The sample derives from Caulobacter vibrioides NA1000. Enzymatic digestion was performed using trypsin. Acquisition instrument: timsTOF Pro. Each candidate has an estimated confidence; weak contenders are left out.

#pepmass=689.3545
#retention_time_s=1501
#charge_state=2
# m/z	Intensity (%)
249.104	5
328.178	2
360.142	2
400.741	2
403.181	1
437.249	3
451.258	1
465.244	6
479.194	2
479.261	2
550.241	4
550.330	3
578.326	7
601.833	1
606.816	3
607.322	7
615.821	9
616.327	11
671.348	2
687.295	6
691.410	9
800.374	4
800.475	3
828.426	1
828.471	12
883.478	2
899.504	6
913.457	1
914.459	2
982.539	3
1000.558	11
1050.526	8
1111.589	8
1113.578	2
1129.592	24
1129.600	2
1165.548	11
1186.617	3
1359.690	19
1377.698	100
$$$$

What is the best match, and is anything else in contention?
VIDHLLHATETE
Estimated confidence: 0.99
Competing matches: n/a

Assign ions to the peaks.
1377.70 is p, 828.47 is b7, 1165.55 is y10, 616.33 is b11++ M+1, 1000.56 is b9, 691.41 is b6, 615.82 is b11++, 1050.53 is y9, 1111.59 is b10-H2O, 578.33 is b5, 899.50 is b8, 465.24 is b4, 687.30 is y6, 249.10 is y2, 550.24 is y5, 800.37 is y7, 606.82 is b11-H2O++, 437.25 is a4, 982.54 is b9-H2O, 800.48 is a7, 550.33 is a5, 479.19 is y4, 479.26 is int IDHL, 1129.60 is b10, 360.14 is y3-H2O, 913.46 is y8, 403.18 is int ATET

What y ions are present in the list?
y2, y4, y5, y6, y7, y8, y9 and y10.